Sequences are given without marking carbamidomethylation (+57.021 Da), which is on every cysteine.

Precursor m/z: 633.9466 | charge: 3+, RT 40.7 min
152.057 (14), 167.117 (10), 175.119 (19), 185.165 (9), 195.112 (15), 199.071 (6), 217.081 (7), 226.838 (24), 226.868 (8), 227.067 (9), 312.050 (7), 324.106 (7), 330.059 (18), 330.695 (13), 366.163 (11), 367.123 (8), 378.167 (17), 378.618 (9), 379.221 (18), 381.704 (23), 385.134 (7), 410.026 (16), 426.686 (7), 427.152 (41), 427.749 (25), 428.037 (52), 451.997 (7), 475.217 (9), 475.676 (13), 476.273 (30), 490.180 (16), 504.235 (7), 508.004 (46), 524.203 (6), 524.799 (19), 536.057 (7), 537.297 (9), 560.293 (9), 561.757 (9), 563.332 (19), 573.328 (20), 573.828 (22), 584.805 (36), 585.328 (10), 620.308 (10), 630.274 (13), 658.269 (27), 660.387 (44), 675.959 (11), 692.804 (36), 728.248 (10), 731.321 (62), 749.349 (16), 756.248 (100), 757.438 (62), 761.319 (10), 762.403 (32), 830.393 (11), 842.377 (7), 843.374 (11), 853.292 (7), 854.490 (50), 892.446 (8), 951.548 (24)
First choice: EDGTIDFDDGSKTENTR (confidence 0.90)
Mods: none | Intensity explained: 10% | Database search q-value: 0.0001 | Taxon: Escherichia coli | Observed mass: 1898.818 Da | Stretches of unproven order: E1-T4, D6-F7, G10-K12, T13-T16
Ions assigned: y1 (175.119); a2 (217.081); b2-H2O (227.067); b4-H2O (385.134); y9²⁺ (504.235); y10²⁺ (561.757); y5 (620.308); y12²⁺ (692.804); y13²⁺ (749.349); y8 (892.446)

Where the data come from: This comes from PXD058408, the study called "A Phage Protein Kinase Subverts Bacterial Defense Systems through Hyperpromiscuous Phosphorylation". Sample from Escherichia coli. Conditions of this sample: material: cells. enzyme=trypsin. Precursors were fragmented using HCD.